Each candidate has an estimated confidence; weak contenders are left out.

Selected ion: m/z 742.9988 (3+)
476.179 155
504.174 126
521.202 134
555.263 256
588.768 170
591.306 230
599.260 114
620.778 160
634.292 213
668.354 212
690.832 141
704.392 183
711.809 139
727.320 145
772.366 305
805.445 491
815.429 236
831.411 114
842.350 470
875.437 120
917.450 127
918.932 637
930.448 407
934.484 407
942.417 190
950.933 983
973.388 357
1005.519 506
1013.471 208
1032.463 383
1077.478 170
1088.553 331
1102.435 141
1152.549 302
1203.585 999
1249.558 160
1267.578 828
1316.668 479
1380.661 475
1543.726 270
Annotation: 591.306 = y4, 634.292 = y10²⁺, 690.832 = y11²⁺, 704.392 = y5, 772.366 = y12²⁺, 805.445 = y6, 917.450 = y7-NH3, 918.932 = y16-CH4SO²⁺, 934.484 = y7, 950.933 = y16²⁺, 1005.519 = y8, 1032.463 = y17²⁺, 1088.553 = y9-CH4SO, 1152.549 = y9, 1203.585 = y10-CH4SO, 1249.558 = y10-H2O, 1267.578 = y10, 1316.668 = y11-CH4SO, 1380.661 = y11, 1543.726 = y12
Interpretation: YYGGNEYIDM[+15.9949]AETLC[+57.0215]QKR
Chance of being right: 99%
PTMs: oxidation on M10 and carbamidomethylation on C15 | Elemental formula: C95H143N25O33S2 | Share of listed intensity explained: 68% | Order not shown by the fragments: G3-E6, C15-R18

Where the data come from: The sample is from Arabidopsis thaliana. Experimental condition: material: rosette leaf, StrepTactin affinity eluate. The peptides result from digestion with trypsin. The measurements were made on Q Exactive.